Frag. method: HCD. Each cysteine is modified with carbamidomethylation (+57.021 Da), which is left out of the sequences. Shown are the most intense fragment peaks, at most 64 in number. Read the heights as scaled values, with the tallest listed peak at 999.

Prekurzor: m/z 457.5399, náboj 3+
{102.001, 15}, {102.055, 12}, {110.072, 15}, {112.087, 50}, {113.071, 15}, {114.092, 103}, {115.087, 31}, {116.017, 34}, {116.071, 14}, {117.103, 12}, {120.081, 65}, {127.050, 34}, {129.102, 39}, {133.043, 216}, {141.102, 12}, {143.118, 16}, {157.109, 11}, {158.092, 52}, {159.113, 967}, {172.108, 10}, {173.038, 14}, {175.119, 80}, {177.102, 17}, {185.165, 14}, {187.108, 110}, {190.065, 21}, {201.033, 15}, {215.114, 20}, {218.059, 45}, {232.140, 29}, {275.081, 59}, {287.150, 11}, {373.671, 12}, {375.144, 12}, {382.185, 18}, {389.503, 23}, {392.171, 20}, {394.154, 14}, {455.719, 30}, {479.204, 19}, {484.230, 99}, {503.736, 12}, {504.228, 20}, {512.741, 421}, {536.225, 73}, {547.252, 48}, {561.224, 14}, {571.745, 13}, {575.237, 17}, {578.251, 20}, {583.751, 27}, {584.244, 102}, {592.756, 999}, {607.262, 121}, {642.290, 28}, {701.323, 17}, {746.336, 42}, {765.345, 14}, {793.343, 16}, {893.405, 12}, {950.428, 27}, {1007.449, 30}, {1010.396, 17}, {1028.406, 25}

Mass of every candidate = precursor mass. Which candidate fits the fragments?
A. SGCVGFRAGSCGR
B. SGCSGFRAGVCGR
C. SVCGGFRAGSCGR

SVCGGFRAGSCGR, option C.

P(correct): 99%
What each peak is: y11^2+ at 592.756, a2 at 159.113, y10^2+ at 512.741, immonium C(cam) at 133.043, y6 at 607.262, b2 at 187.108, y11-NH3^2+ at 584.244, y9^2+ at 484.230, y1 at 175.119, y5 at 536.225, immonium F at 120.081, CGG internal at 275.081, y1-NH3 at 158.092, immonium R-NH3 at 112.087, CG internal at 218.059, b7-H2O at 746.336, y8^2+ at 455.719, y10-NH3 at 1007.449, y2 at 232.140, y12^2+ at 642.290, y9-NH3 at 950.428, y11-H2O^2+ at 583.751, CG-CO internal at 190.065, y2-NH3 at 215.114, y3 at 392.171, y10-NH3^2+ at 504.228, y4 at 479.204, y7^2+ at 382.185, b7-H2O^2+ at 373.671, y10-H2O^2+ at 503.736, y3-NH3 at 375.144, y8-NH3 at 893.405, y1-H2O at 157.109